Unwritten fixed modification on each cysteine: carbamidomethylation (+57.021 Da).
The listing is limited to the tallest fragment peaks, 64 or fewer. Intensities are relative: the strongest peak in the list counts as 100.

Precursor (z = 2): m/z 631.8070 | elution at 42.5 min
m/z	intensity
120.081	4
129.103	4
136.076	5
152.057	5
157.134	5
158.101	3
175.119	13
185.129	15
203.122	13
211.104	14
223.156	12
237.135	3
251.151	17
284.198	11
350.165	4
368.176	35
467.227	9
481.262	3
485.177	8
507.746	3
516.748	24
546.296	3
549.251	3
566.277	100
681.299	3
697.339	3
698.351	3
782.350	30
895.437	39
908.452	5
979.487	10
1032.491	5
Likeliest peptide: MVHLTDPYMR, 99%
Chemical formula: C55H87N15O15S2
Monoisotopic mass: 1261.5947 Da
Matched intensity: 78%
Protein match: phosphoenolpyruvate--protein phosphotransferase (ptsP, Q57B21)
Organism: Brucella abortus
Peaks accounted for:
Y immonium: 136.076
y1: 175.119
a2: 203.122
internal-HL-CO: 223.156
internal-VH: 237.135
internal-HL: 251.151
b3-H2O: 350.165
b3: 368.176
internal-HLTD: 467.227
b4: 481.262
y8-H2O 2+: 507.746
y8 2+: 516.748
y4-NH3: 549.251
y4: 566.277
y5: 681.299
b6: 697.339
y6: 782.350
y7: 895.437
y8: 1032.491

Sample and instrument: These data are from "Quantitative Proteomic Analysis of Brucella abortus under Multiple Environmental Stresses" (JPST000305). Source organism: Brucella abortus. Recorded for this sample: strain: 104-M; material: cells. The sample was digested using trypsin. Data were collected on Q Exactive.